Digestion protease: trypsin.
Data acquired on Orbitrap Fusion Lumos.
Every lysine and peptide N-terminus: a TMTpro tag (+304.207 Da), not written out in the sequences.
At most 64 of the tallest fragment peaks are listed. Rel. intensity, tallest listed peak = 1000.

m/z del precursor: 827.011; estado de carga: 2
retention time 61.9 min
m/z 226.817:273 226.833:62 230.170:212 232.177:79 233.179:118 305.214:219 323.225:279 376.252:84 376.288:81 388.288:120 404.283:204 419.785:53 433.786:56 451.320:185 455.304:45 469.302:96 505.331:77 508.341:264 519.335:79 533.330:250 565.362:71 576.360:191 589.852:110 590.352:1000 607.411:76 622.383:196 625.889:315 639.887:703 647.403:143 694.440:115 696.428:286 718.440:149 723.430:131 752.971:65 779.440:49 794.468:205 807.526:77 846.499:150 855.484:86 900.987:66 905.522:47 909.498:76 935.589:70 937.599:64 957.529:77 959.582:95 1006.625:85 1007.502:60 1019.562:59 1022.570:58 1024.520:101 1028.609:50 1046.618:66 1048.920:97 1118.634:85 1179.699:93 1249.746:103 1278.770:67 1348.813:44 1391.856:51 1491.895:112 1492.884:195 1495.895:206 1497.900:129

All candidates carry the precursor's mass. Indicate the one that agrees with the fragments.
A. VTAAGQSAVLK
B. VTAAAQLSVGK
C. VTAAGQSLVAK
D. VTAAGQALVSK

Choose B, VTAAAQLSVGK. Matched b and y ions stand at 7 for A, 16 for B, 7 for C and 7 for D.

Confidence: 99%
Peak labels: 305.21 [cleaved tag], 376.29 [a1], 404.28 [b1], 451.32 [y1], 505.33 [b2], 508.34 [y2], 576.36 [b3], 607.41 [y3], 647.40 [b4], 694.44 [y4], 718.44 [b5], 807.53 [y5], 846.50 [b6], 935.59 [y6], 959.58 [b7], 1006.63 [y7], 1028.61 [b8-H2O], 1046.62 [b8], 1249.75 [y10]